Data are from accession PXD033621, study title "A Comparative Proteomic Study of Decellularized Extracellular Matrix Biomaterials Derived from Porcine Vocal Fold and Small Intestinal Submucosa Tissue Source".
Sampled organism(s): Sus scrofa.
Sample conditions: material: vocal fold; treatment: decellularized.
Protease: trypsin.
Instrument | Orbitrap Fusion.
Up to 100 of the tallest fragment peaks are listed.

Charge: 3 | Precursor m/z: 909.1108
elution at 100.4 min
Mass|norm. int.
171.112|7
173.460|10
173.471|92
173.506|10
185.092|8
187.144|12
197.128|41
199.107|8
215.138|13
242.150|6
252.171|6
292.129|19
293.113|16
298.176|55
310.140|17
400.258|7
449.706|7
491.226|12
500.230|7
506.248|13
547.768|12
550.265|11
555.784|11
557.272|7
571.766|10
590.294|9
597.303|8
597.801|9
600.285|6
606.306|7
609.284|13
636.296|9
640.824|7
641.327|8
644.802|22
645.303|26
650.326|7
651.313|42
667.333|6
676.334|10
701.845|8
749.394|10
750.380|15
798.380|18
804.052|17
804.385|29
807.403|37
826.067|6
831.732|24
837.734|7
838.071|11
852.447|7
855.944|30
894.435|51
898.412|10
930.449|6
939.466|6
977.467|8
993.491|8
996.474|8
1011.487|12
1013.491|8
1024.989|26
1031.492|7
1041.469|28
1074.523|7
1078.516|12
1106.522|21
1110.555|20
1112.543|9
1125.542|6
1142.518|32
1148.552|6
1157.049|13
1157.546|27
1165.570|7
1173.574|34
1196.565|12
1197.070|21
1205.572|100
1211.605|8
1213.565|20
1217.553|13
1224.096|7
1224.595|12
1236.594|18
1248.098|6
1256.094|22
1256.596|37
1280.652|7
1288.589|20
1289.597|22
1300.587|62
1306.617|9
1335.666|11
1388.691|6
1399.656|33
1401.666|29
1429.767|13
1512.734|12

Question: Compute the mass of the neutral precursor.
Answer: The m/z less the proton mass (1.00728), all multiplied by 3, is 2724.311 Da.

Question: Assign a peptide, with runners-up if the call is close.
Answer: LTTPTYGDLNHLVSATM[+15.9949]SGVTTC[+58.0055]LR
Confidence in the match: very high
Competing matches: none in contention

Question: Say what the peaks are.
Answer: internal TP-CO at 171.112, a2 at 187.144, b2-H2O at 197.128, internal TP at 199.107, b2 at 215.138, b3-H2O at 298.176, y4 at 550.265, y10 2+ at 571.766, y5 at 651.313, y6 at 750.380, y22 3+ at 804.052, y22 3+ isotope at 804.385, y7 at 807.403, y23 3+ at 837.734, y23 3+ isotope at 838.071, y8 at 894.435, y17-NH3 2+ at 930.449, y9-CH4SO at 977.467, y18 2+ at 996.474, y19 2+ at 1024.989, y9 at 1041.469, y20-CH4SO 2+ at 1074.523, y10-CH4SO at 1078.516, y20 2+ at 1106.522, y10 at 1142.518, y21 2+ at 1157.049, y21 2+ isotope at 1157.546, y22-CH4SO 2+ at 1173.574, b11-NH3 at 1196.565, y22 2+ at 1205.572, y23-CH4SO 2+ at 1224.096, y23-CH4SO 2+ isotope at 1224.595, y12-CH4SO at 1236.594, y23 2+ at 1256.094, y23 2+ isotope at 1256.596, y12 at 1300.587, y24 2+ at 1306.617, y13 at 1399.656, y14 at 1512.734